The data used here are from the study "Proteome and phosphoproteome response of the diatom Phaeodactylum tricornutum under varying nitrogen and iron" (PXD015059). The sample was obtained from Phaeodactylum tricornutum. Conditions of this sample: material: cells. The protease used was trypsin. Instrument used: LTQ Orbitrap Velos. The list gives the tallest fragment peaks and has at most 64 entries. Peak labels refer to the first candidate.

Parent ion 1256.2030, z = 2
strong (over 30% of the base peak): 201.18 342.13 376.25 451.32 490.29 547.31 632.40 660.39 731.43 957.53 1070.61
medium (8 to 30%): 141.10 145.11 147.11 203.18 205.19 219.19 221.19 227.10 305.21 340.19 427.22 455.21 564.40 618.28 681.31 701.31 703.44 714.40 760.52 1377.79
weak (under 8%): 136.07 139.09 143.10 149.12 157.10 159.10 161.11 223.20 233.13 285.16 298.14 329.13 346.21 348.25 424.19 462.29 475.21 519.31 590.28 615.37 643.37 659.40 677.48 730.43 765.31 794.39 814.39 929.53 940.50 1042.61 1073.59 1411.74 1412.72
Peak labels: y1 = 451.32 | y2 = 564.40 | y3 = 677.48 | b1 = 376.25 | b2 = 490.29 | b3 = 547.31 | b4 = 660.39 | b5 = 731.43 | b7 = 957.53 | b8 = 1070.61 | b11 = 1411.74 | y4-CH4SO = 760.52 | y9-CH4SO = 1377.79 | b4-NH3 = 643.37 | b5-NH3 = 714.40 | b7-NH3 = 940.50 | a1 = 348.25 | a2 = 462.29 | a3 = 519.31 | a4 = 632.40 | a5 = 703.44 | a7 = 929.53 | a8 = 1042.61 | internal PE = 227.10 | internal NGL = 285.16 | internal APE = 298.14 | internal PEI = 340.19 | internal PED = 342.13 | internal LYM[Oxidation] = 424.19 | internal IPED = 455.21 | internal PEDLY = 618.28 | internal PEIPED = 681.31 | internal PEDLYM[Oxidation] = 765.31 | imm. Y = 136.07
Interpretation: [iTRAQ8plex]-ANGLAPEIPEDLYM[Oxidation]LIK[iTRAQ8plex] (prob. 0.99)
Monoisotopic mass: 2510.3916 Da; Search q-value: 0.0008; Observed mass: 2510.391 Da; Stretches of unproven order: P6-E7, P9-D11, L12-M14